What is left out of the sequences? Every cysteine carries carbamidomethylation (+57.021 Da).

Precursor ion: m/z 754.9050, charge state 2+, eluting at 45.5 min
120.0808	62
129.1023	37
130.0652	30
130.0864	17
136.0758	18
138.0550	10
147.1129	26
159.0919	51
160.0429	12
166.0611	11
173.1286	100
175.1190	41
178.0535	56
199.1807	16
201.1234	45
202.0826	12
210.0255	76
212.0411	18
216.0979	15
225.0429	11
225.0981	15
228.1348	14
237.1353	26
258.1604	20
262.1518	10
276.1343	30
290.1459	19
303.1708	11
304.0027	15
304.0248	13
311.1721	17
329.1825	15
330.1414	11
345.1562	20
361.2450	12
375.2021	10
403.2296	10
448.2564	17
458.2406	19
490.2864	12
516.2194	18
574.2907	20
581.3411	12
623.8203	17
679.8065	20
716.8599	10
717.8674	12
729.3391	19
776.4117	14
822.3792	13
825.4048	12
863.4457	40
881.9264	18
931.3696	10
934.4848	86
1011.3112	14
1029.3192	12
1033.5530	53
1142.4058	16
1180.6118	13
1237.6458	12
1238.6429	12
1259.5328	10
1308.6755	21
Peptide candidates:
1. SIAGFVASTNAELTK - high, 99%
Molecular formula: C66H109N17O23
Bonds covered: 10 of 14
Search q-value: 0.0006
Protein: Piwi-like protein 3 (PIWIL3, Q7Z3Z3)
Location: 665-679
Interpreted peaks:
imm. F: 120.08
y1-H2O+: 129.10
y1-NH3+: 130.09
y1+: 147.11
a2+: 173.13
b2+: 201.12
internal-AGF: 276.13
b4-H2O+: 311.17
b4+: 329.18
y3+: 361.25
internal-AGFV: 375.20
b5-H2O+: 458.24
y4+: 490.29
y7+: 776.41
y8+: 863.45
y9+: 934.48
y10+: 1033.55
y11+: 1180.61
y12+: 1237.65
y12+ M+1: 1238.64
y13+: 1308.68

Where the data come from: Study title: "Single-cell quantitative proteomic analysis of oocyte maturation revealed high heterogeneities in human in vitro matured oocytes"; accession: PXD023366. The biological material was derived from Homo sapiens. The sample: material: oocyte (single cell); time: germinal vesicle stage; treatment: none (immature). The protease used was trypsin. MS2 spectra: HCD, acquired on Q Exactive HF.